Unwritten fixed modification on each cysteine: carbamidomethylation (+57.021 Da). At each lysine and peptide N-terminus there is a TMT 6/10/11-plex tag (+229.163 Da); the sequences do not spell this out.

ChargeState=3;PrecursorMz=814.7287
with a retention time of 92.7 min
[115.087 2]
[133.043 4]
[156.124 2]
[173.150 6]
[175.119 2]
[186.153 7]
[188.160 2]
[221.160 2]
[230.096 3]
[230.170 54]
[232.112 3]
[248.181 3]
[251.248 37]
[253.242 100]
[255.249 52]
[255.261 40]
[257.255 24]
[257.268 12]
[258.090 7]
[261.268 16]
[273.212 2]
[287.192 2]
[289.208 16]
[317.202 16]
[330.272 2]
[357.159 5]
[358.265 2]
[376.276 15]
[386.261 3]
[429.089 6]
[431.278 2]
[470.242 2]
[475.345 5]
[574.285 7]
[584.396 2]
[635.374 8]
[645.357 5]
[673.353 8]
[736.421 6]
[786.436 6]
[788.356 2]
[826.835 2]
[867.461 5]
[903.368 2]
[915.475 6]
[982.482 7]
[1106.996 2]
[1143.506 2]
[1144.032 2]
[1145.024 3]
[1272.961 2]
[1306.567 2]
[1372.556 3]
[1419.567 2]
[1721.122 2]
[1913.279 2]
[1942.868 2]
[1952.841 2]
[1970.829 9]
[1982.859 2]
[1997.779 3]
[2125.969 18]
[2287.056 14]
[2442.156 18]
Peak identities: 376.276 [y1 +K] | 475.345 [y2 +V] | 635.374 [y3 +C] | 736.421 [y4 +T] | 867.461 [y5 +M] | 982.482 [y6 +D] | 2125.969 [y15] | 317.202 [b1 +S] | 574.285 [b3 +PC] | 673.353 [b4 +V] | 786.436 [b5 +L] | 915.475 [b6 +E] | 788.356 [b11 2+] | 358.265 [y1-H2O] | 289.208 [a1] | 386.261 [a2] | 645.357 [a4] | 2442.156 [prec] | 357.159 [int. PCV] | 470.242 [int. PCVL] | 133.043 [imm. C(cam)] | 230.170 [tag ion]
Interpretation: SPCVLENCRDDMTCVK
Certainty: 0.99
Alternatives: nothing close
Modifications: only the fixed ones
Calculated monoisotopic mass: 2441.1577 Da
Precursor error: +2.7 ppm
Backbone bonds with an ion: 11 of 15
From protein: Aldehyde dehydrogenase 9 family, member A1a, tandem duplicate 2 (A0A3Q2CWT6)
Measured neutral mass: 2441.164 Da
Peptide ends: one end was not made by the enzyme

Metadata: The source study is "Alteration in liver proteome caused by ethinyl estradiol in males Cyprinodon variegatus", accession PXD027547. Sample origin: Cyprinodon variegatus. Conditions of this sample: run type: fraction series; material: liver; sex: male; TMT mix: 5 ethinyl estradiol 100 ng/L pools and 5 solvent control (DMSO) pools; time: 7 days exposure. The proteins were cleaved with trypsin. Mass spectrometer: LTQ Orbitrap Elite.